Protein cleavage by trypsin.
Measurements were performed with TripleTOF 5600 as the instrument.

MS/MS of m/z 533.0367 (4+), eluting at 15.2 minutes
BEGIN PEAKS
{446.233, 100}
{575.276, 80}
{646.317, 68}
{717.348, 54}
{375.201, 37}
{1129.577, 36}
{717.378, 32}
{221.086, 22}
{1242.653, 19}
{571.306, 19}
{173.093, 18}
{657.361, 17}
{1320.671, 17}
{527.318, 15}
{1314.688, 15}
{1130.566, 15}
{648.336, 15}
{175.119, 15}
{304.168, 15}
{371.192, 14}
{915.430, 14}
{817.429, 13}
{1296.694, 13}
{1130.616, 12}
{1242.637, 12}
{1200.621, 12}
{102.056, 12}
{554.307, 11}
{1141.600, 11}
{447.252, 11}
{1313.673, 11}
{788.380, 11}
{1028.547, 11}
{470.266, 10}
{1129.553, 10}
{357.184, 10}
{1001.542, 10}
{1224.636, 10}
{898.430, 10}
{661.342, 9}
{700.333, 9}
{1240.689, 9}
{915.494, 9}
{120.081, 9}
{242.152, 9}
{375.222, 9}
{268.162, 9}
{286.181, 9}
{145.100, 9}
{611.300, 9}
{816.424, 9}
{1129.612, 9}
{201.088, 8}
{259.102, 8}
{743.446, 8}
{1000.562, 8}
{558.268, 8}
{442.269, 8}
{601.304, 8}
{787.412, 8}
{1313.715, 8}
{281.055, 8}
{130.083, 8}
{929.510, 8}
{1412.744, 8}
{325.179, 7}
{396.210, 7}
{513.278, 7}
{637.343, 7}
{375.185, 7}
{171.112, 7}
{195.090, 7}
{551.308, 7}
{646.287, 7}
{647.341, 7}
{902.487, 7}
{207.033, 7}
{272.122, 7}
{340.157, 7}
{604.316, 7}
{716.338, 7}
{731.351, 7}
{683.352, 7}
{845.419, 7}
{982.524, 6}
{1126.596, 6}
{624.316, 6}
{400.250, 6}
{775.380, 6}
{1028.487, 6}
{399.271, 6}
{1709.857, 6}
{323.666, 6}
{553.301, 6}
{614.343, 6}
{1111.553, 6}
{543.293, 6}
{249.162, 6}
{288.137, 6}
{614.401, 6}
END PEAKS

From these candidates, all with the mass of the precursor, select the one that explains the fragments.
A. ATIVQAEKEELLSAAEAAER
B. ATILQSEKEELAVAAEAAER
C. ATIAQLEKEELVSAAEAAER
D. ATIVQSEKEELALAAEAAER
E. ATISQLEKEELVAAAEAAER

Option B, ATILQSEKEELAVAAEAAER.

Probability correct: 0.99
Fragment ions: {"102.056": "imm(E)", "145.100": "a2", "171.112": "int AV", "173.093": "b2", "175.119": "y1", "201.088": "int AE", "242.152": "int LQ", "268.162": "b3-18", "272.122": "int AAE", "286.181": "b3", "323.666": "y6(2+)", "357.184": "y3-18", "371.192": "int VAAE", "375.201": "y3", "442.269": "int ILQS", "446.233": "y4", "527.318": "b5", "575.276": "y5", "614.343": "b6", "646.317": "y6", "648.336": "b12-18(2+)", "657.361": "b12(2+)", "700.333": "y7-17", "717.348": "y7", "816.424": "y8", "982.524": "b9-18", "1000.562": "y10", "1111.553": "b10-18", "1129.577": "b10", "1224.636": "b11-18", "1242.653": "b11", "1296.694": "b12-17", "1313.715": "b12", "1412.744": "b13"}